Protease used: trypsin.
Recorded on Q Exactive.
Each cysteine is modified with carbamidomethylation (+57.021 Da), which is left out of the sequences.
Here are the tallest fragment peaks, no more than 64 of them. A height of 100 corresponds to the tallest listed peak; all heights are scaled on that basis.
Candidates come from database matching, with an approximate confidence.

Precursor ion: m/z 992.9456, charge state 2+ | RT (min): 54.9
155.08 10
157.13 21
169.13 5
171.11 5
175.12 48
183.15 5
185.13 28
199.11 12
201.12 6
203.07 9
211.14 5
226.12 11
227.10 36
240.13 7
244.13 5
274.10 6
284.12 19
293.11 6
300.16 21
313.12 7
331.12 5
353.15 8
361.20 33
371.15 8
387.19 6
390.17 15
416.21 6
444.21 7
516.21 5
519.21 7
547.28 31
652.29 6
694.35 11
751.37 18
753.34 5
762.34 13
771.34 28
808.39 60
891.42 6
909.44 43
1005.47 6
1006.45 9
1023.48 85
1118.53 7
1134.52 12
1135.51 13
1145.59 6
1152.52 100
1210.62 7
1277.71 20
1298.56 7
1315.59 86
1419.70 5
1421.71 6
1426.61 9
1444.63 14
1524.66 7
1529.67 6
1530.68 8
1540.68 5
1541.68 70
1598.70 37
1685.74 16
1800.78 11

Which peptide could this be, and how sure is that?
LADSGPEYENTGGFWWR [0.99]

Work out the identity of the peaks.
{"y1": 175.12, "y2": 361.20, "y3": 547.28, "y4": 694.35, "y5": 751.37, "y6": 808.39, "y7": 909.44, "y8": 1023.48, "y9": 1152.52, "y10": 1315.59, "y11": 1444.63, "y12": 1541.68, "y12²⁺": 771.34, "y13": 1598.70, "y14": 1685.74, "b2": 185.13, "b3": 300.16, "b4": 387.19, "b5": 444.21, "y7-H2O": 891.42, "y8-H2O": 1005.47, "y8-NH3": 1006.45, "y9-H2O": 1134.52, "y9-NH3": 1135.51, "y10-NH3": 1298.56, "y11-H2O": 1426.61, "y12-NH3": 1524.66, "y12-H2O²⁺": 762.34, "b7-H2O": 652.29, "a2": 157.13, "a5": 416.21, "internal-GP": 155.08, "internal-PE-CO": 199.11, "internal-DS": 203.07, "internal-PE": 227.10, "internal-ADS": 274.10, "internal-GPE": 284.12, "internal-EY": 293.11, "internal-ADSG": 331.12, "internal-PEY": 390.17, "internal-PEYE": 519.21}

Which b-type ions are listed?
b2, b3, b4 and b5.